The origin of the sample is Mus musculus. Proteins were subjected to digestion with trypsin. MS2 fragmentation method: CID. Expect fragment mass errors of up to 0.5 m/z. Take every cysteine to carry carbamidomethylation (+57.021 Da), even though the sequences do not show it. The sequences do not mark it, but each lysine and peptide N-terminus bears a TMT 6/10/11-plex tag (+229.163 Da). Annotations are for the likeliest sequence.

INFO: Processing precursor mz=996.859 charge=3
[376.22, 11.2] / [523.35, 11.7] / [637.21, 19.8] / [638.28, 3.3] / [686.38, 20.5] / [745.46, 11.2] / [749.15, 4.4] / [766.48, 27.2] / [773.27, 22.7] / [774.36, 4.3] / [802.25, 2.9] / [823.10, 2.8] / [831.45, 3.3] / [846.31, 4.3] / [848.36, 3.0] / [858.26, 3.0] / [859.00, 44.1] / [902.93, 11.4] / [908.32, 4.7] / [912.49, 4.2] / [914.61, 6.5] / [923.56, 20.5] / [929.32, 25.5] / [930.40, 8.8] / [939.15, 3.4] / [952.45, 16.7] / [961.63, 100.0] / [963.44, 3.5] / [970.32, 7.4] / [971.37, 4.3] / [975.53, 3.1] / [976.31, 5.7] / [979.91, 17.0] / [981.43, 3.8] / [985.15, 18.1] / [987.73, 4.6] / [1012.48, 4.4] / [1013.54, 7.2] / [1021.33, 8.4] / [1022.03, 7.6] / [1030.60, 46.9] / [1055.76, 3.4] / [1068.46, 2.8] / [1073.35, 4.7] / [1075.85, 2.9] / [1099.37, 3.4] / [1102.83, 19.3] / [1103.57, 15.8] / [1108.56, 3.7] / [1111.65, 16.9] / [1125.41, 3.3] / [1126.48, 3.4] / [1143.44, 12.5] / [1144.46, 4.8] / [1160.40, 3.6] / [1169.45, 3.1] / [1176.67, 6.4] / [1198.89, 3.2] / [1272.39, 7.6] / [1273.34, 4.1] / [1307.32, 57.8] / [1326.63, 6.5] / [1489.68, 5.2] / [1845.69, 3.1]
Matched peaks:
376.22	y1
523.35	y2
637.21	y3
766.48	y4
929.32	y5
1143.44	y7
1108.56	y16²⁺
686.38	b4
773.27	b5
1111.65	b8
1326.63	b10
1489.68	b11
859.00	b13²⁺
923.56	b14²⁺
979.91	b15²⁺
1176.67	b18²⁺
1307.32	b20²⁺
912.49	y5-NH3
1012.48	y6-H2O
1013.54	y6-NH3
1126.48	y7-NH3
981.43	b7-NH3
914.61	b14-H2O²⁺
745.46	b11²⁺ or a5
1030.60	y6 or b16²⁺
638.28	y3 isotope
774.36	b5 isotope
930.40	y5 isotope
1144.46	y7 isotope
Candidate: ELDVSPQLSQYNLELTYENFK (prob. 0.99)
PTMs: only the fixed ones; Molecular formula: C130[13C]8H212N28[15N]2O43; Theoretical neutral mass: 2987.5534 Da; Intensity explained: 59%; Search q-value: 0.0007; Protein match: tRNA (guanine(37)-N(1))-methyltransferase (Trmt5, Q9D0C4); Organism: Mus musculus; Measured neutral mass: 2987.555 Da; Order not shown by the fragments: E1-V4, P6-L8, S9-Q10, N12-L13